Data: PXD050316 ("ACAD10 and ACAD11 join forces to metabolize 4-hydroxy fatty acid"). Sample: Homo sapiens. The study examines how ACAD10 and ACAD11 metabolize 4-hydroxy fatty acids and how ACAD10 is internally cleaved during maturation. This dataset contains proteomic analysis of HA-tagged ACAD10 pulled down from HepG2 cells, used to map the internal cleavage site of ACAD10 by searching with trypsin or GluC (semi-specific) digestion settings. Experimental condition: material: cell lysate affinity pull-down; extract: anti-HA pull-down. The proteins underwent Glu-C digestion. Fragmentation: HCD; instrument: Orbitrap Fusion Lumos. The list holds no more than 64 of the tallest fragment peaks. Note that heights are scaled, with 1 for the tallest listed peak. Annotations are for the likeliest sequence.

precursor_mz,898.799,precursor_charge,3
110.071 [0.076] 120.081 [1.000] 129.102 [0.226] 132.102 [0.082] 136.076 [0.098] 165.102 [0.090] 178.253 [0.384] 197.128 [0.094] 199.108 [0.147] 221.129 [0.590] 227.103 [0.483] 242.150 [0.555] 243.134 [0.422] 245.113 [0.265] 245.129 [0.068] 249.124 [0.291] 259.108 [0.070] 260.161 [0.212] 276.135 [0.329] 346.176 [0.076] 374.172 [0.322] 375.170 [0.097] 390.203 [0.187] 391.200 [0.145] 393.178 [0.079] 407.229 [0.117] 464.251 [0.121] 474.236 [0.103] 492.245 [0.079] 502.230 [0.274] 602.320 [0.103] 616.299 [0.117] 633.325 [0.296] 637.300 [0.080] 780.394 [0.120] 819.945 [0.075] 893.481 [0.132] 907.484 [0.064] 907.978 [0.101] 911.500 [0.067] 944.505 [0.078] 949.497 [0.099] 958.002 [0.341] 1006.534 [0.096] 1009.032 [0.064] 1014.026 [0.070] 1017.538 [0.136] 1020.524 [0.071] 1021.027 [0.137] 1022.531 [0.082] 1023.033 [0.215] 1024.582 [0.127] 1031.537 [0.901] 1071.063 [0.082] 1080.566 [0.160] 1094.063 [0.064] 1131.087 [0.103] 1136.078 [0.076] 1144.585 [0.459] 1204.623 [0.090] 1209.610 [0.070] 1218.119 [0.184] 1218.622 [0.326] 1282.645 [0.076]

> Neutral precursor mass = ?
2693.375 Da, i.e. (m/z − 1.00728) × 3.

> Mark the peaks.
132.102 (y1), 260.161 (y2), 407.229 (y3), 633.325 (y5), 780.394 (y6), 249.124 (b2), 393.178 (b4), 492.245 (b5), 911.500 (b8), 1024.582 (b9), 819.945 (b15++), 893.481 (b16++), 958.002 (b17++), 1031.537 (b18++), 1144.585 (b20++), 1218.119 (b21++), 242.150 (y2-H2O), 243.134 (y2-NH3), 390.203 (y3-NH3), 616.299 (y5-NH3), 375.170 (b4-H2O), 474.236 (b5-H2O), 637.300 (b6-H2O), 949.497 (b17-NH3++), 1022.531 (b18-H2O++), 1023.033 (b18-NH3++), 1071.063 (b19-H2O++), 1136.078 (b20-NH3++), 1209.610 (b21-NH3++), 221.129 (a2), 464.251 (a5), 199.108 (internal PE-CO), 227.103 (internal PE), 245.129 (internal FP), 276.135 (internal FQ), 374.172 (internal EFP), 391.200 (internal FSGV), 502.230 (internal PEFQ), 120.081 (imm F), 136.076 (imm Y), 1218.622 (b21++ iso1)

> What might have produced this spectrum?
TFSGVYKKLTGKDVNFEFPEFQL (99%)

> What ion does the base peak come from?
The annotation at m/z 120.081 is imm F, which stands for the immonium ion of phenylalanine.

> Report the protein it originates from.
Small ribosomal subunit protein eS7 (RPS7, P62081), residues 172 to 194.